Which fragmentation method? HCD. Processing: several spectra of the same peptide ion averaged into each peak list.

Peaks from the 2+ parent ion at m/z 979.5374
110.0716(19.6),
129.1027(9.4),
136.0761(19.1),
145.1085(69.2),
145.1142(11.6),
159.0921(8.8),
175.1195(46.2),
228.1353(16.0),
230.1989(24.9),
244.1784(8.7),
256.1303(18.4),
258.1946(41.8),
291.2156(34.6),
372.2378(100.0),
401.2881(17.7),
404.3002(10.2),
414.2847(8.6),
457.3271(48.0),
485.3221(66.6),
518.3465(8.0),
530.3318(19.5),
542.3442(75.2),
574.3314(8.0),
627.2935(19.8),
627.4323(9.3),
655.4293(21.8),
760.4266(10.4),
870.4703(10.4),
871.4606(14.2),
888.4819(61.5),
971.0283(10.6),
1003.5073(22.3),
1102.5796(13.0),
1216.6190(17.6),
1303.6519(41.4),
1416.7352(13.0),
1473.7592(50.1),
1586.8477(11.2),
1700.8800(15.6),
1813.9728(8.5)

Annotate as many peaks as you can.
175.1195 → y1
401.2881 → y3
530.3318 → y4
760.4266 → y6
888.4819 → y7
1003.5073 → y8
1102.5796 → y9
1216.6190 → y10
1303.6519 → y11
1416.7352 → y12
1473.7592 → y13
1586.8477 → y14
1700.8800 → y15
258.1946 → b1
372.2378 → b2
485.3221 → b3
542.3442 → b4
655.4293 → b5
870.4703 → y7-H2O
871.4606 → y7-NH3
230.1989 → a1
457.3271 → a3
627.4323 → a5
971.0283 → p-NH3^2
228.1353 → NI internal
145.1085 → intact tag

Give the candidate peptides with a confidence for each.
[+144.1021]-INIGLSNVDQTEELIR
Estimated probability: 0.99
Not ruled out: none in contention